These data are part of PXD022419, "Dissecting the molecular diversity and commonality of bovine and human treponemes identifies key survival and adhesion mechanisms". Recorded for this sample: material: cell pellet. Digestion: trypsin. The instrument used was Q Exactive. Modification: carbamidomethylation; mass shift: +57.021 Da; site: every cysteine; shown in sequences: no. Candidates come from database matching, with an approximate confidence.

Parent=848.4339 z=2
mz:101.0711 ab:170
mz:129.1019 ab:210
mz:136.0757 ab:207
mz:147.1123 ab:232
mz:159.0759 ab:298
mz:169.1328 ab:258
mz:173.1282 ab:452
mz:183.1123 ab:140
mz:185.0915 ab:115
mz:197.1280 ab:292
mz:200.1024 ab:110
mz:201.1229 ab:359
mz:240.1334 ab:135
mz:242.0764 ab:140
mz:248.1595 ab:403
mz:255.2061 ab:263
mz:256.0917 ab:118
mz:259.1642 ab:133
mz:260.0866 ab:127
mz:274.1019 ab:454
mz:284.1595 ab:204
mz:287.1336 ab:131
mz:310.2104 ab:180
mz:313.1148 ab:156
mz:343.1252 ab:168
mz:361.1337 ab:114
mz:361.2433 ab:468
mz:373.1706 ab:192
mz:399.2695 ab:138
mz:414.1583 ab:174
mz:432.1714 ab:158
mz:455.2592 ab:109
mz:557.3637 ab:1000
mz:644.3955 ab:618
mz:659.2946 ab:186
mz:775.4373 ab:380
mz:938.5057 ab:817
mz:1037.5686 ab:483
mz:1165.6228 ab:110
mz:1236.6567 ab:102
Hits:
1) VTGDSAQVYMSPVLTK | 99%
Mods: none; Formula: C74H122N18O25S; Monoisotopic mass: 1694.8549 Da; Precursor error: -1.0 ppm; Explained intensity: 88%; Backbone bonds with an ion: 12 of 15; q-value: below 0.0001; Protein: Chaperone protein ClpB (clpB, A0AA87TF51); Measured neutral mass: 1694.853 Da; Stretches of unproven order: V1-T2, G3-D4, P12-V13
Peak identities:
mz:101.0711 ab:170 = imm Q
mz:129.1019 ab:210 = y1-H2O
mz:136.0757 ab:207 = imm Y
mz:147.1123 ab:232 = y1
mz:159.0759 ab:298 = int TG
mz:169.1328 ab:258 = int PV-CO
mz:173.1282 ab:452 = a2
mz:183.1123 ab:140 = b2-H2O
mz:185.0915 ab:115 = int SP
mz:197.1280 ab:292 = int PV
mz:200.1024 ab:110 = int AQ
mz:201.1229 ab:359 = b2
mz:240.1334 ab:135 = b3-H2O
mz:242.0764 ab:140 = int GDS-H2O
mz:248.1595 ab:403 = y2
mz:255.2061 ab:263 = unassigned
mz:256.0917 ab:118 = int TGD-H2O
mz:259.1642 ab:133 = unassigned
mz:260.0866 ab:127 = int GDS
mz:274.1019 ab:454 = int TGD
mz:284.1595 ab:204 = int SPV
mz:287.1336 ab:131 = int SAQ
mz:310.2104 ab:180 = int PVL
mz:313.1148 ab:156 = unassigned
mz:343.1252 ab:168 = unassigned
mz:361.1337 ab:114 = int TGDS
mz:361.2433 ab:468 = y3
mz:373.1706 ab:192 = b4
mz:399.2695 ab:138 = unassigned
mz:414.1583 ab:174 = unassigned
mz:432.1714 ab:158 = unassigned
mz:455.2592 ab:109 = unassigned
mz:557.3637 ab:1000 = y5
mz:644.3955 ab:618 = y6
mz:659.2946 ab:186 = b7
mz:775.4373 ab:380 = y7
mz:938.5057 ab:817 = y8
mz:1037.5686 ab:483 = y9
mz:1165.6228 ab:110 = y10
mz:1236.6567 ab:102 = y11